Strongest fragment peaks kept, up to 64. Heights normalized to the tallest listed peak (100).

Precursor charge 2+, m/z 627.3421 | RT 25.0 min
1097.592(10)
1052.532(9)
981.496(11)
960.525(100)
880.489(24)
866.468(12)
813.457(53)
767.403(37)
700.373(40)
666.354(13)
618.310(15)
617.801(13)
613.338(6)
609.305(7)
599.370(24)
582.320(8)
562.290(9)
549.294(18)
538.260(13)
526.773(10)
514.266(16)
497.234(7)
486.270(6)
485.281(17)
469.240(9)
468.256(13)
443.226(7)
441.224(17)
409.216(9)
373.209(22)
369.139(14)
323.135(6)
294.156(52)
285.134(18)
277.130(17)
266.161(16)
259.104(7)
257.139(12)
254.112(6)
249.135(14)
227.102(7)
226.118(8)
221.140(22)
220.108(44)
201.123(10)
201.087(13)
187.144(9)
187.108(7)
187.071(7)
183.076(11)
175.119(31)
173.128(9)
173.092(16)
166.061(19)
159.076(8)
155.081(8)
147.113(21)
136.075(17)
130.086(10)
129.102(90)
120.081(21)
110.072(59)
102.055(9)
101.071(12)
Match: [+57.0215]-VHFISQPVNR, 80%
Ions assigned: 175.119 [y1], 485.281 [y4], 613.338 [y5], 700.373 [y6], 813.457 [y7], 960.525 [y8], 1097.592 [y9], 549.294 [y9++], 294.156 [b2], 441.224 [b3], 468.256 [y4-NH3], 129.102 [a1], 266.161 [a2], 173.128 [internal IS-CO], 201.123 [internal IS], 226.118 [internal QP], 257.139 [internal HF-CO], 285.134 [internal HF], 101.071 [immonium Q], 110.072 [immonium H], 120.081 [immonium F]

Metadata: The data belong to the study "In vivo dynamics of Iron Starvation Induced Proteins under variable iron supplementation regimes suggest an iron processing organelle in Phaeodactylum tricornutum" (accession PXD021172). Sample origin: Phaeodactylum tricornutum. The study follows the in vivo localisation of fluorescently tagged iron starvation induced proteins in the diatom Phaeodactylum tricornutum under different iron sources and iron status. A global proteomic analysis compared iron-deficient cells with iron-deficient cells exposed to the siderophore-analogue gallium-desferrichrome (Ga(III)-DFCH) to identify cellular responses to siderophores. Conditions of this sample: material: cells. Proteins were proteolysed with trypsin. For these measurements the instrument was Q Exactive Plus.